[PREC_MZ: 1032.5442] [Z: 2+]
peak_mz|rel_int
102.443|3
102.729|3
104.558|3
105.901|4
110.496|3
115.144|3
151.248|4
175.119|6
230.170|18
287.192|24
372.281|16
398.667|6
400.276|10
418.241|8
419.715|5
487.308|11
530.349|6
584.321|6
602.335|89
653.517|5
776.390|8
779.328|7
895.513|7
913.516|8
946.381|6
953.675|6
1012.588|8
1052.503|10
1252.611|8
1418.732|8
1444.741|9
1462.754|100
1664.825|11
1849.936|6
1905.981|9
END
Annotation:
175.12: y1
418.24: y4
776.39: y7
1052.50: y9
1252.61: y11
1462.75: y13
1664.83: y15
287.19: b1
400.28: b2
487.31: b3
602.34: b4
913.52: b7
1012.59: b8
1444.74: y13-H2O
584.32: b4-H2O
895.51: b7-H2O
372.28: a2
230.17: whole tag
Putative peptide: (tmt)-GISDPLTVFEQTETAAR - 99%
Calculated monoisotopic mass: 2063.0738 Da
Mass error: +0.0 ppm
Intensity explained: 80%
Bond coverage: 10 of 16
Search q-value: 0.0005
Protein match: Alkylglycerone-phosphate synthase (AGPS, A0A8C0SXK7)
Measured neutral mass: 2063.074 Da

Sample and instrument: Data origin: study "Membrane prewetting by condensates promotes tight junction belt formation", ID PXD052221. Organism of origin: Canis lupus familiaris. Sample conditions: strain: MDCK-II. The proteins had been digested by trypsin. The spectra were recorded on Orbitrap Fusion Lumos.